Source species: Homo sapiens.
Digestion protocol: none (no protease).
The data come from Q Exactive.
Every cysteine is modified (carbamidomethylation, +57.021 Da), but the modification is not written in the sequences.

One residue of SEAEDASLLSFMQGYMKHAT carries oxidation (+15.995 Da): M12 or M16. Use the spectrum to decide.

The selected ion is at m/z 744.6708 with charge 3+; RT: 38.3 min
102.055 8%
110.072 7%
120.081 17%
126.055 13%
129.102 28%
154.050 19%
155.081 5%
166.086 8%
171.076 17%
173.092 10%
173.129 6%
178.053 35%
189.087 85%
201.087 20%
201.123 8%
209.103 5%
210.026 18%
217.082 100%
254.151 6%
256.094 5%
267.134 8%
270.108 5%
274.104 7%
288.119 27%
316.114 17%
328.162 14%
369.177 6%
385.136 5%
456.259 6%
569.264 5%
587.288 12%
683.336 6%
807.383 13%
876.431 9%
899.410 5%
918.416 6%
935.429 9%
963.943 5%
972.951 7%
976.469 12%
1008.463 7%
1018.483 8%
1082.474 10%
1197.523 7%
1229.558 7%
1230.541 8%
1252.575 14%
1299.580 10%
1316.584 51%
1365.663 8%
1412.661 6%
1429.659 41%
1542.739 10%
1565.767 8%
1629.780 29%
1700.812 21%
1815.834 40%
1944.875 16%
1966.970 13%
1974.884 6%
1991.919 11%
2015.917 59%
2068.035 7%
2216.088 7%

Placement on M12 fits y5 at 587.288, y7 at 807.383 and y8 at 935.429; placement on M16 does not. Localized to M12: SEAEDASLLSFM[Oxidation]QGYMKHAT.

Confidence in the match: almost certain
Fragment ions: 102.055 (y1-H2O); 110.072 (immonium H); 120.081 (immonium F); 173.092 (y2-H2O); 173.129 (SL-CO internal); 189.087 (a2); 201.087 (EA internal); 201.123 (SL internal); 209.103 (HA internal); 217.082 (b2); 256.094 (DAS-H2O internal); 270.108 (b3-H2O); 274.104 (DAS internal); 288.119 (b3); 316.114 (AED internal); 328.162 (y3); 456.259 (y4); 587.288 (y5); 807.383 (y7); 899.410 (y16-H2O^2+); 918.416 (y8-NH3); 935.429 (y8); 963.943 (y17-H2O^2+); 972.951 (y17^2+); 976.469 (y18-CH4SO^2+); 1008.463 (y18^2+); 1018.483 (y9-CH4SO); 1082.474 (y9); 1229.558 (y10); 1252.575 (y11-CH4SO); 1316.584 (y11); 1365.663 (y12-CH4SO); 1429.659 (y12); 1542.739 (y13); 1565.767 (y14-CH4SO); 1629.780 (y14); 1700.812 (y15); 1815.834 (y16); 1944.875 (y17); 2015.917 (y18)